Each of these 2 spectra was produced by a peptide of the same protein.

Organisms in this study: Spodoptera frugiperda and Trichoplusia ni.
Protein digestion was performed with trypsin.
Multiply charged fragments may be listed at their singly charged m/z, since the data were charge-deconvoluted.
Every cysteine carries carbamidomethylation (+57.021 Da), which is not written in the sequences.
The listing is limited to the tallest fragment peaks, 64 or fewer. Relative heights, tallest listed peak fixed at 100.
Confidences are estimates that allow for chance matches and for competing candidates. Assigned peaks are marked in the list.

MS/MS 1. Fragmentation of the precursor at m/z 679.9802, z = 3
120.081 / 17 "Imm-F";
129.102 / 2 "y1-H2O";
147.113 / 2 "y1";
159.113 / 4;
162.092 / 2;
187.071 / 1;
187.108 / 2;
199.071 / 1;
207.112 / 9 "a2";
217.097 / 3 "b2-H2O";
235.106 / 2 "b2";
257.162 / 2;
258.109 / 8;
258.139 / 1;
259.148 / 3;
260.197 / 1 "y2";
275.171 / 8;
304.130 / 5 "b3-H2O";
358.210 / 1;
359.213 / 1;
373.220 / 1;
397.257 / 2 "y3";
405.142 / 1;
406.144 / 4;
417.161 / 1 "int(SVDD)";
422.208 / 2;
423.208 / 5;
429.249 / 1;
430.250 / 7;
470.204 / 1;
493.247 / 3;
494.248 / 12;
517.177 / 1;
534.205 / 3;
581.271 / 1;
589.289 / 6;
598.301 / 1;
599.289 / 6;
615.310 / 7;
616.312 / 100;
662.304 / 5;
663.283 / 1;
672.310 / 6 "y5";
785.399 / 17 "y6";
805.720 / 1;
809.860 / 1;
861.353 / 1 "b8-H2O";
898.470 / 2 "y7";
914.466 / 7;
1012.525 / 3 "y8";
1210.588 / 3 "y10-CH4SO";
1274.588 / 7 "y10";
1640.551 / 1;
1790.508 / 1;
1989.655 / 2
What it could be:
1) FSSVDDIDM[+15.9949]NILCDHLK [firm]

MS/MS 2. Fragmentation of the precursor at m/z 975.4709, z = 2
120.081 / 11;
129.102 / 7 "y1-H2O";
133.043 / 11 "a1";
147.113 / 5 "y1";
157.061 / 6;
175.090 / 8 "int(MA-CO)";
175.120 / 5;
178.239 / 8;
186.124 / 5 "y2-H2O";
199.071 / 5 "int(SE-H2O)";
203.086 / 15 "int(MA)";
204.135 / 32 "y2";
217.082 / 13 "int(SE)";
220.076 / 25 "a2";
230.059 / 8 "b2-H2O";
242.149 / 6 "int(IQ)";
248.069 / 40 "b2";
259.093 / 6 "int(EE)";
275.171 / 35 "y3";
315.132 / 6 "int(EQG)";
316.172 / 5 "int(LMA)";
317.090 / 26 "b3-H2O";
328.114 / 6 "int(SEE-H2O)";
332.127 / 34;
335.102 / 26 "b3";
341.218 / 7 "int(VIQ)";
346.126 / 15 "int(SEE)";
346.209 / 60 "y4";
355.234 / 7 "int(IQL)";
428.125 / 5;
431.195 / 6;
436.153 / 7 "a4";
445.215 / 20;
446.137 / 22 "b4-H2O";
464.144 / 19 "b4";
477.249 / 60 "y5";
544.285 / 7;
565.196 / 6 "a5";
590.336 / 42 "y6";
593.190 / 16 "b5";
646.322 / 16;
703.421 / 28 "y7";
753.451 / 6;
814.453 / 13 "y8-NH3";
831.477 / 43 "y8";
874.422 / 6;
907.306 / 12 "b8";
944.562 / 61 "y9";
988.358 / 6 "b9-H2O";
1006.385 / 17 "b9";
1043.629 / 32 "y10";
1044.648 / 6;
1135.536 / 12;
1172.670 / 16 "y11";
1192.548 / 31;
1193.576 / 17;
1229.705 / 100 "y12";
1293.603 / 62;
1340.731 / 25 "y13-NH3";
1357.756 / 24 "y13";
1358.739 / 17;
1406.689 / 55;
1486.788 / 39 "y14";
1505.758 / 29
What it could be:
1) CSSEEQGEVIQLLMAAGK [firm]

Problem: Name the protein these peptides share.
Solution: Myb-binding protein 1A-like protein (LOC113502868, A0A7E5WJ99, Trichoplusia ni).

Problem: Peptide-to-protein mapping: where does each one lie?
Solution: CSSEEQGEVIQLLMAAGK (137-154), FSSVDDIDMNILCDHLK (865-881).

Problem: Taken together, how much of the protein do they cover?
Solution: 3% coverage, from 35 of 1131 residues.